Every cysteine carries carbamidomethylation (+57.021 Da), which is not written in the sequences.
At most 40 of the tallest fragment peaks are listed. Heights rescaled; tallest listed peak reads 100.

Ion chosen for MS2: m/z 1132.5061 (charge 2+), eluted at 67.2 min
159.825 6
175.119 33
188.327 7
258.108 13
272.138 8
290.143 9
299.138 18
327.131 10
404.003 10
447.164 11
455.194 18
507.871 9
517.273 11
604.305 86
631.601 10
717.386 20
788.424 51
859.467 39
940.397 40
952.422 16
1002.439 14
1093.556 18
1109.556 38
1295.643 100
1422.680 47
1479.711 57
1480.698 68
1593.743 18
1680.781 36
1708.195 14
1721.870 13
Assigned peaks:
175.119	y1 +R
290.143	y2 +D
517.273	y4 +QV
604.305	y5 +S
717.386	y6 +I
788.424	y7 +A
859.467	y8 +A
1109.556	y10 +SY
1422.680	y13 +PTD
1479.711	y14 +G
1593.743	y15 +N
1680.781	y16 +S
327.131	b2 +YY
455.194	b3 +Q
272.138	y2-H2O
299.138	a2
258.108	internal-QE
Best match: YYQESNGPTDSYAAISQVDR
Match confidence: confident
Chemical formula: C97H142N26O37
Bond coverage: 14 of 19
Source protein: Clathrin light chain A (CLTA, P09496)
Residues: 83-102
Neutral mass: 2262.998 Da
Order taken from the database: P8-D10, S11-Y12, Q17-V18

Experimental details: Sample origin: Homo sapiens. Sample details: strain: K562; treatment: none (nuclear proteome); extract: nuclear extract, FASP digest; method: label-free, SAX fractionation; fraction: SAX pH 4. MS2 fragmentation method: HCD.